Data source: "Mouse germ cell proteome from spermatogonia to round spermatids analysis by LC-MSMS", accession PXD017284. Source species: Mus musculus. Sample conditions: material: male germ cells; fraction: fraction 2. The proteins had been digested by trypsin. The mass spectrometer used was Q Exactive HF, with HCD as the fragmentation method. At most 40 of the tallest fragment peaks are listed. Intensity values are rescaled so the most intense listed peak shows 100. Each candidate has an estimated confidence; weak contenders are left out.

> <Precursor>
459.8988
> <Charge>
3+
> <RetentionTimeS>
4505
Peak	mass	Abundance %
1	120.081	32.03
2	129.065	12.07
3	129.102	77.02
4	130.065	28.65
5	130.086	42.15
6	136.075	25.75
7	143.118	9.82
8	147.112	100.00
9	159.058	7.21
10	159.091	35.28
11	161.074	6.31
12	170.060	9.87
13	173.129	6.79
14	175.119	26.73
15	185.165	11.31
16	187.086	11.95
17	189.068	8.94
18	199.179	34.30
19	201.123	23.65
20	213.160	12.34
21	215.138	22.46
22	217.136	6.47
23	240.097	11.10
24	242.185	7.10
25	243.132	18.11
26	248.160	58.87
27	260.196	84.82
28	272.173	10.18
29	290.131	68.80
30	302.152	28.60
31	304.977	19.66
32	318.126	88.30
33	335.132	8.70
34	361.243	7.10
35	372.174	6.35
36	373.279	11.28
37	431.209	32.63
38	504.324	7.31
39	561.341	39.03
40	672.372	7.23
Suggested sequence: MWLEEQGMILK, probability 99%
Mods: none
Elemental formula: C62H100N14O17S2
Theoretical neutral mass: 1376.6832 Da
Share of listed intensity explained: 65%
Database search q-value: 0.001
Source protein: DNA ligase 1 (Lig1, P37913)
Taxon: Mus musculus
Stretches of unproven order: M1-W2, E4-Q6
Explained peaks:
129.10	y1-H2O
130.09	y1-NH3
147.11	y1
159.09	imm W
161.07	int(GM-CO)
189.07	int(GM)
215.14	int(LE-CO)
242.19	y2-H2O
243.13	int(LE)
260.20	y2
290.13	a2
302.15	int(GMI)
318.13	b2
372.17	int(LEE)
373.28	y3
431.21	b3
504.32	y4
561.34	y5
672.37	y6-NH3